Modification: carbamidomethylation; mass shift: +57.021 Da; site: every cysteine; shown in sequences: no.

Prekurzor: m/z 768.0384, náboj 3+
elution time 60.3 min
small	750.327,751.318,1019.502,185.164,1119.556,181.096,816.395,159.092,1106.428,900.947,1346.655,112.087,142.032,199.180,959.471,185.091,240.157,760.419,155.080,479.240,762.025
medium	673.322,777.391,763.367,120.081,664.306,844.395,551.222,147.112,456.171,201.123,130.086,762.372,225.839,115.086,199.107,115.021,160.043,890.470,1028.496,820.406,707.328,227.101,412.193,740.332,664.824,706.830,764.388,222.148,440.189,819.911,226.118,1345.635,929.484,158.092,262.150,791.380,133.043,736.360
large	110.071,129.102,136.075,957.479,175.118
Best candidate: LSCRPTEIPENDILLCESR 0.99
Modified residues: only the fixed ones; Chemical formula: C95H160N28O34S2; Cleavages seen: 9 of 18; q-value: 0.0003; Source protein: Protein polybromo-1 (PBRM1, Q86U86); Taxon: Homo sapiens; Order not fixed by the main ion series: L1-S2, C3-E7, P9-D12, C16-E17
Ion assignments: 175.12 -> y(1) | 262.15 -> y(2) | 551.22 -> y(4) | 664.31 -> y(5) | 777.39 -> y(6) | 890.47 -> y(7) | 1345.64 -> y(11) | 673.32 -> y(11) 2+ | 201.12 -> b(2) | 844.40 -> b(7) | 957.48 -> b(8) | 479.24 -> b(8) 2+ | 706.83 -> b(12) 2+ | 763.37 -> b(13) 2+ | 819.91 -> b(14) 2+ | 158.09 -> y(1)-NH3 | 816.40 -> a(7) | 929.48 -> a(8) | 762.37 -> prec-NH3 3+ | 456.17 -> int(PEND) | 112.09 -> imm R-NH3 | 133.04 -> imm C(cam) | 707.33 -> b(12) 2+ M+1 | 820.41 -> b(14) 2+ M+1

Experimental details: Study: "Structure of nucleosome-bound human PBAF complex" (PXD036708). Sampled organism(s): Homo sapiens. Structural study of the recombinant 13-subunit human PBAF chromatin remodeling complex bound to an in vitro acetylated nucleosome in the ADP-BeF3 state. Cross-linking mass spectrometry of the PBAF-nucleosome complex supported cryo-EM model building; the three runs are repeat injections of one cross-linked sample. Sample conditions: strain: Expi293F; material: purified recombinant PBAF complex bound to acetylated nucleosome; treatment: DSS cross-linking with ADP-BeF3. The digesting enzyme was trypsin. MS2 spectra: HCD, acquired on Q Exactive.